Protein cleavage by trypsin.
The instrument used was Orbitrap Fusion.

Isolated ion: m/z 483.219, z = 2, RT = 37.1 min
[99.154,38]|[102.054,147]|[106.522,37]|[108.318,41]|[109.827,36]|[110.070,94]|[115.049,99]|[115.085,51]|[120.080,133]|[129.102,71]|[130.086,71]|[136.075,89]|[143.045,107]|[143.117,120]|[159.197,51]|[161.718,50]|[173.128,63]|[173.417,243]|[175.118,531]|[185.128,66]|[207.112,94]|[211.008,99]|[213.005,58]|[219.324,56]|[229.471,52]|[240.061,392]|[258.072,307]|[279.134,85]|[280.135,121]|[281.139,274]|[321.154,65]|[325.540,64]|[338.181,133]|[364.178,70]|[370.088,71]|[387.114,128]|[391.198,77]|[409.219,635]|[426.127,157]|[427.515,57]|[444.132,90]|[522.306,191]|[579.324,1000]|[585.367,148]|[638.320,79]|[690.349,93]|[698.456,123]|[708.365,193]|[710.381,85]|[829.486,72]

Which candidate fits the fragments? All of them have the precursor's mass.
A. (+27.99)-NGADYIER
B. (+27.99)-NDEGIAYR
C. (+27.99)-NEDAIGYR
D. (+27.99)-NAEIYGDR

Pick B, (+27.99)-NDEGIAYR. Matched b and y fragment ions: 2 for A, 10 for B, 5 for C and 2 for D.

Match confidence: strong, 90%
What each peak is: 102.05: imm E, 115.05: a1, 136.08: imm Y, 143.05: b1, 175.12: y1, 185.13: int. IA, 240.06: b2-18, 258.07: b2, 321.15: y2-17, 338.18: y2, 370.09: b3-17, 387.11: b3, 409.22: y3, 426.13: b4-18, 444.13: b4, 522.31: y4, 579.32: y5, 690.35: y6-18, 708.37: y6